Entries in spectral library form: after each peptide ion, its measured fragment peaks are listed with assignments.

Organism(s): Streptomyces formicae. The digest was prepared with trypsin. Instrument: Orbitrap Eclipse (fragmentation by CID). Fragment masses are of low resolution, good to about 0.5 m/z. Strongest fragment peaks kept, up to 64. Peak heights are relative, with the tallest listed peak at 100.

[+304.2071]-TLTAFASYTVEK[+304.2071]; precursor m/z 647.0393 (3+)
330.1	1
388.2	2
390.7	1
418.3	1
419.4	1
447.3	3
450.3	1
451.0	1
451.3	20 <y1>
452.3	3 <y1 isotope>
455.2	4 <b6++>
463.3	1
489.8	3 <b7-H2O++>
498.8	3 <b7++>
506.8	1
532.4	1
533.4	1
548.2	1
562.3	3 <y2-H2O>
571.3	9 <b8-H2O++>
571.8	4
579.4	3
580.4	56 <y2>
581.4	8 <y2 isotope>
590.3	2
597.8	1
611.3	1
619.4	2
620.6	2
621.1	1
621.8	15 <b9-H2O++>
622.3	5
629.4	4
630.2	2
630.8	12 <b9++>
631.4	6
635.2	7
637.8	2
638.3	2
661.4	1
670.7	2
671.5	100 <b10-H2O++>
672.6	1
679.5	7 <y3>
680.6	15 <b10++>
691.4	1
735.9	2
736.4	1
744.9	8
745.4	9 <b11++>
762.4	2
780.4	5 <y4>
781.4	1 <y4 isotope>
838.4	1
847.6	5
909.6	3 <b6>
978.5	2
996.6	2
1017.5	1
1136.5	1
1137.6	1
1159.6	2 <b8>
Certainty: 99%

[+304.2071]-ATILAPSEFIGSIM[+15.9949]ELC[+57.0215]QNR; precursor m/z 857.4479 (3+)
461.2	9
535.2	13
560.2	14 <y4-NH3>
577.2	61 <y4>
578.2	22 <y4 isotope>
590.3	9 <b3>
617.8	23
618.4	34
674.3	24
674.9	28 <b10++>
690.3	10 <y5>
702.8	12
703.5	47 <b4>
704.5	17 <b4 isotope>
737.4	10 <b12-H2O++>
737.9	13
774.5	100 <b5>
775.4	50 <b5 isotope>
784.4	16
793.9	23 <b13-H2O++>
794.4	30
795.0	9
797.5	18
801.4	12 <y6-H2O>
808.4	9
808.9	9
815.6	18
819.4	14 <y6>
820.3	9 <y6 isotope>
830.6	11
845.7	9
899.3	8
940.9	8 <b15++>
941.4	21
941.9	10
949.3	12
950.4	12
966.4	40 <y7>
967.5	36
968.5	12
998.0	27 <b16++>
998.6	9
1079.4	9 <y8>
1087.6	15 <b8>
1088.6	12 <b8 isotope>
1108.6	10
1135.6	17
1142.0	9 <b18++>
1160.5	11
1166.5	11 <y9>
1167.5	10
1168.5	8
1199.0	16
1199.5	10
1206.4	18
1207.5	13
1223.5	29 <y10>
1224.5	21 <y10 isotope>
1234.6	14 <b9>
1235.7	11 <b9 isotope>
1347.8	22 <b10>
1348.8	32
1604.9	9 <b13>
1605.9	13
Certainty: 99%

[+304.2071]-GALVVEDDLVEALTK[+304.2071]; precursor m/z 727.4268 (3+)
377.1	3
388.3	4
450.4	5
451.3	100 <y1>
452.3	10 <y1 isotope>
516.4	10
518.3	13 <a3>
522.4	7
523.3	5
546.3	7 <b3>
551.4	5
552.4	88 <y2>
553.4	9 <y2 isotope>
573.3	28
574.3	5
580.4	8
608.8	30 <b9++>
609.4	13
610.4	3
634.4	9
644.4	7
645.5	11 <b4>
646.3	5 <b4 isotope>
647.4	12 <y3-H2O>
653.7	3
658.4	54 <b10++>
658.9	27
665.4	21 <y3>
666.9	3
670.8	3
691.4	6
692.4	6
695.4	7
699.4	5
709.4	29
715.3	22
715.7	42
718.4	12 <y4-H2O>
736.5	6 <y4>
744.3	4
744.7	5
758.4	79 <b12++>
759.0	45
810.4	5
814.9	62 <b13++>
815.5	45
843.3	4
847.4	5
849.3	3
856.4	4
856.9	5
865.4	100 <y5 or b14++>
866.0	82
881.5	34
882.5	8
920.5	8
931.5	4
932.4	6
1003.5	4
1077.6	7 <y7>
1103.5	6 <b8>
1178.6	4
1216.6	8 <b9>
1315.7	4 <b10>
Certainty: 99%

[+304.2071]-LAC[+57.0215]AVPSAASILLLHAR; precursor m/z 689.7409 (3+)
315.1	2
325.2	2
327.1	2
376.3	4
377.3	3
383.3	2 <y3>
410.2	2
447.1	2
463.2	4
464.2	4
496.2	4 <y4>
497.4	2
528.9	2
537.9	2
549.4	7
558.4	6
559.4	9
573.8	2
576.1	3
576.4	33 <y11++>
577.4	100
578.1	2
583.0	2
616.5	16
619.3	2
619.9	5
624.8	7
625.4	13
626.0	6
629.4	14
629.9	6
633.4	3
654.2	2
655.3	4
661.3	3
662.4	31
663.4	3
665.0	4
672.4	7
673.4	3
674.5	2
680.9	7
681.5	4
720.6	8 <b4>
721.4	2
722.4	3 <y6>
722.8	3
723.6	2
729.9	2
759.4	2
809.5	2
819.5	18 <b5>
820.5	9 <b5 isotope>
848.7	2
852.9	3
853.5	3
913.1	2
922.6	2 <y8>
923.5	2
948.6	2
954.5	2
1248.8	5 <y12>
1249.7	7
1250.6	3
Certainty: 98%

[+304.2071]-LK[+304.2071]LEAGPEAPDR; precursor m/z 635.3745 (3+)
230.2	3
370.1	3
418.4	6 <b1>
425.8	5
434.8	2
451.2	8
452.3	2
458.2	24 <y4>
459.2	3 <y4 isotope>
482.4	5
499.2	3
532.7	3
546.9	17 <b4++>
547.4	6
582.2	4
582.5	4
582.9	4
592.3	3
597.7	3
602.2	3
611.0	9 <b6++>
614.5	2
617.2	3
617.5	3
621.4	3
623.4	5
625.3	3
626.2	4
626.7	3
684.3	3 <y6>
709.9	3
723.9	27 <b8++>
724.4	16
727.2	5
741.3	5 <y7>
743.9	6 <y11++>
744.4	3
748.4	5
759.4	10 <b9++>
759.9	8
781.4	5
812.4	10 <y8>
813.5	3 <y8 isotope>
838.0	8
838.5	5
865.5	23 <b11++>
866.0	16
866.4	6
872.5	6
873.0	6
873.5	3
874.0	6
874.4	42
874.9	100
875.5	67
876.8	4
888.4	4
888.9	6
889.4	4
941.4	2 <y9>
1112.6	4
1113.6	2
1114.7	4
1291.7	3
Certainty: 99%

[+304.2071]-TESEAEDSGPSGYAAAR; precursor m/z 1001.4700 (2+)
594.3	5 <a3>
642.4	8
672.3	12
701.3	7
719.0	4
731.3	5
751.2	4
751.6	4 <b4>
757.3	10
760.7	4
774.4	9 <y8-H2O>
787.4	5
822.3	5
822.7	4
849.5	7 <y9>
871.5	12
872.2	4
880.4	6
882.3	5
890.5	4
894.4	8
895.4	9
896.4	10
923.4	13 <a6>
936.5	51 <y10>
937.2	12
940.3	9
941.4	34
947.4	11
948.9	23
949.4	12
951.5	17 <b6>
952.4	8 <b6 isotope>
956.4	15
957.4	45
965.4	18
966.4	11
968.3	13
970.7	9
979.3	9
981.4	9
983.5	100
984.4	17
1051.4	8 <y11>
1066.5	39 <b7>
1106.4	4
1107.6	4
1123.5	4
1153.5	5 <b8>
1179.6	4
1180.7	13 <y12>
1210.5	5 <b9>
1251.5	10 <y13>
1380.6	4 <y14>
1467.7	13 <y15>
1596.7	7
1827.9	4 <b16>
1840.8	5
1841.9	23
1842.7	7
1843.9	7
1844.8	13
1845.9	9
1846.8	5
Certainty: 99%